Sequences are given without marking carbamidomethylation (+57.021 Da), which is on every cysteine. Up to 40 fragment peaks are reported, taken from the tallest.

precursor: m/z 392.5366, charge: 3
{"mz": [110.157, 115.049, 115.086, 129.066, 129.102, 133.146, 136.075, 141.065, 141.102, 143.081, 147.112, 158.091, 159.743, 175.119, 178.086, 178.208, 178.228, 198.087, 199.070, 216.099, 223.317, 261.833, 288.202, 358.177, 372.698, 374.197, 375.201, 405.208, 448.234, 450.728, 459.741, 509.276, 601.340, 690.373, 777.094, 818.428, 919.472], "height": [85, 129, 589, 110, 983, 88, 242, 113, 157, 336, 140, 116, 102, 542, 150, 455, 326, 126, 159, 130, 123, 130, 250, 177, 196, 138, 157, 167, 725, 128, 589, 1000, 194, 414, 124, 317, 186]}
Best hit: AANTQK(gg)CIR (prob. 99%)
Formula: C46H82N18O16S
Calculated mass: 1174.5877 Da
Matched intensity: 36%
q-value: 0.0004
Protein's organism: Homo sapiens
Order taken from the database: none
What each peak is: y1 +R 175.12, y2 +I 288.20, y3 +C 448.23, y4 +K(gg) 690.37, y5 +Q 818.43, y6 +T 919.47, b2 +AA 143.08, b4 +NT 358.18, y1-NH3 158.09, a2 115.09

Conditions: Species sampled: Homo sapiens. Sample details: strain: HEK293T; material: cells; genotype: mysterin RING finger mutant (H4014N) overexpression; extract: K-ε-GG ubiquitin remnant peptide enrichment. Peptides were produced with trypsin as the protease. Mass spectrometer: Orbitrap Fusion Lumos. Fragmentation method: HCD.